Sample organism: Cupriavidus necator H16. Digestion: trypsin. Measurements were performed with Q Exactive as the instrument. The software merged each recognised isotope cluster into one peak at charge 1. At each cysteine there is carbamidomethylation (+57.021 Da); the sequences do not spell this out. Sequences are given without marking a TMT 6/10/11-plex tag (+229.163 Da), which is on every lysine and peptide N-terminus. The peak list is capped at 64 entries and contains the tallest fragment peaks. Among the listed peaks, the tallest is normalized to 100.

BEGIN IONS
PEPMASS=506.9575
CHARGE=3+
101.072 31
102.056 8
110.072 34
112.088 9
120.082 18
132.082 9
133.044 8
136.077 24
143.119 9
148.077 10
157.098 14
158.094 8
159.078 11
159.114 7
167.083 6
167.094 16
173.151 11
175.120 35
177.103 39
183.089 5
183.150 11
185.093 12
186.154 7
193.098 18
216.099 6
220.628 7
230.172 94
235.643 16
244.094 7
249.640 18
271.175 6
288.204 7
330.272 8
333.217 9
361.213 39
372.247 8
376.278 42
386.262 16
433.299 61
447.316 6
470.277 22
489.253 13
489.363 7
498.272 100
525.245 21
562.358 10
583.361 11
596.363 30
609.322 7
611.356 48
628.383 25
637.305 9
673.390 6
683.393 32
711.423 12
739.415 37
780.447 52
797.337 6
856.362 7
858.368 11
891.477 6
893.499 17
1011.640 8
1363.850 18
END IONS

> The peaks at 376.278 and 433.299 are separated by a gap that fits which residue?
The gap equals 57.021 and corresponds to glycine (G), which has a residue mass of 57.021.

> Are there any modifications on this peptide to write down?
None to report.

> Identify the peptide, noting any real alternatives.
MHLQPSYGK, near certain, 99%

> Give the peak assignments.
101.072 is imm(Q), 110.072 is imm(H), 136.077 is imm(Y), 157.098 is internal-PS-CO, 167.083 is internal-PS-H2O, 185.093 is internal-PS, 230.172 is tag ion, 249.640 is b2²⁺, 333.217 is a1, 361.213 is b1, 376.278 is y1, 433.299 is y2, 470.277 is a2, 498.272 is b2, 583.361 is a3, 596.363 is y3, 611.356 is b3, 683.393 is y4, 711.423 is a4, 739.415 is b4, 780.447 is y5, 891.477 is y6-NH3

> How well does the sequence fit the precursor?
Calculation gives m/z 506.9549, hence an error of +5.0 ppm.

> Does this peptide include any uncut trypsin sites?
Zero missed sites.

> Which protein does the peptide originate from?
Cyanophycin synthetase (cphA, Q0KDK0), residues 441 to 449.

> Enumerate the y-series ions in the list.
y1, y2, y3, y4 and y5.